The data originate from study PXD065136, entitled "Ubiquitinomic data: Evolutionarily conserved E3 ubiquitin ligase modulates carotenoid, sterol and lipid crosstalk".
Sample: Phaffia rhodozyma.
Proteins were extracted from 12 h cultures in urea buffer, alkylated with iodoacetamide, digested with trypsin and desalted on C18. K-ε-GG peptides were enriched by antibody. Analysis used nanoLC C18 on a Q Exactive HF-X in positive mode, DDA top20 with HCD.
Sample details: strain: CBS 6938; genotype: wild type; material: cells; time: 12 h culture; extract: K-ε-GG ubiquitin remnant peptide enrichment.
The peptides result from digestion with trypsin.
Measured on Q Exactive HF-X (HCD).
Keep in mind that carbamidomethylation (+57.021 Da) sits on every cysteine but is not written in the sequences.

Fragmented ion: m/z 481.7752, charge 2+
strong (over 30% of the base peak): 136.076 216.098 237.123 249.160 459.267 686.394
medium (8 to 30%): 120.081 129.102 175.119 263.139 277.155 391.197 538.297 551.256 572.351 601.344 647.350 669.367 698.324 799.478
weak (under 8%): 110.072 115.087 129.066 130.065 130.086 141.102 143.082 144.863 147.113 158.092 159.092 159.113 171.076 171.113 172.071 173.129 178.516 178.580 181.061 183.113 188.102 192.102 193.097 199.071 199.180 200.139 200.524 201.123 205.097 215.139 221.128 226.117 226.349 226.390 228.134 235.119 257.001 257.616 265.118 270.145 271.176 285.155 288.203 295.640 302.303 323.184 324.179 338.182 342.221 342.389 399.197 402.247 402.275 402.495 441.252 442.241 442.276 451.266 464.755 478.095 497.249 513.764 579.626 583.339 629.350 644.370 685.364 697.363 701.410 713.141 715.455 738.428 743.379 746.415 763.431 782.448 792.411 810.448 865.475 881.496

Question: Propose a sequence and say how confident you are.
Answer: YLNLGNIR
Assignment confidence: near certain, 99%

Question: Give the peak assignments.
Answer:
- immonium Y, 136.076
- y1-NH3+, 158.092
- internal LG, 171.113
- internal GN, 172.071
- y1+, 175.119
- internal LN-CO, 200.139
- internal LN, 228.134
- a2+, 249.160
- y2-NH3+, 271.176
- b2+, 277.155
- internal NLG, 285.155
- y2+, 288.203
- b3+, 391.197
- internal NLGN, 399.197
- y3+, 402.247
- y4-NH3+, 442.241
- y4+, 459.267
- y5+, 572.351
- y6-NH3+, 669.367
- y6+, 686.394
- y7-NH3+, 782.448
- y7+, 799.478